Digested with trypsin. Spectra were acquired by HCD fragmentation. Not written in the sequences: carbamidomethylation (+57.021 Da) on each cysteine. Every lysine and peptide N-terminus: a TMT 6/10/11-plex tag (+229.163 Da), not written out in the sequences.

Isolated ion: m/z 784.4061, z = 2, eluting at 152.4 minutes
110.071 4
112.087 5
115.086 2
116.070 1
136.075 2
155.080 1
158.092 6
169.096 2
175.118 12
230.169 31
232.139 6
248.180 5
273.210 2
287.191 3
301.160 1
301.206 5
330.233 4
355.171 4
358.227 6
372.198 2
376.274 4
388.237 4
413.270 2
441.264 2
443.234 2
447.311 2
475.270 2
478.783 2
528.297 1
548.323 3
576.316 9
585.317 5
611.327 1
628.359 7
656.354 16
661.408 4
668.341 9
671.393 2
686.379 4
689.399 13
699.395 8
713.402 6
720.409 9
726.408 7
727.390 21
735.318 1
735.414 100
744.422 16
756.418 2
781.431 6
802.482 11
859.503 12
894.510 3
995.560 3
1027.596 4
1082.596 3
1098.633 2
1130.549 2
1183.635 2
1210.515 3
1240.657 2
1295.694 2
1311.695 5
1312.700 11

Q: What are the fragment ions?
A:
  175.118 y1 +R
  232.139 y2 +G
  287.191 b1 +G
  388.237 b2 +T
  475.270 b3 +S
  576.316 b4 +T
  689.399 b5 +L
  802.482 b6 +L
  859.503 b7 +G
  1027.596 b9 +PA
  1098.633 b10 +A
  158.092 y1-NH3
  301.160 y3-H3PO4
  372.198 y4-H3PO4
  443.234 y5-H3PO4
  611.327 y7-H3PO4
  668.341 y8-H3PO4
  781.431 y9-H3PO4
  894.510 y10-H3PO4
  995.560 y11-H3PO4
  1082.596 y12-H3PO4
  1183.635 y13-H3PO4
  671.393 b5-H2O
  548.323 a4
  661.408 a5
  735.414 p-H3PO4 2+
  155.080 int. GP
  169.096 int. PA
  112.087 Imm-R-NH3
  230.169 intact tag

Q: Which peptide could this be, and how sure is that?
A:
  GTSTLLGPAAAS[+79.9663]GR, 99%

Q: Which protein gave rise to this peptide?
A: Deleted in lung and esophageal cancer protein 1 Ig-like domain-containing protein (CHLRE_06g296850v5, A0A2K3DQM4), residues 1885 to 1898.

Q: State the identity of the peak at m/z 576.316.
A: At m/z 576.316 the ion is b4, which denotes the first 4 residues (GTST), charge 1+.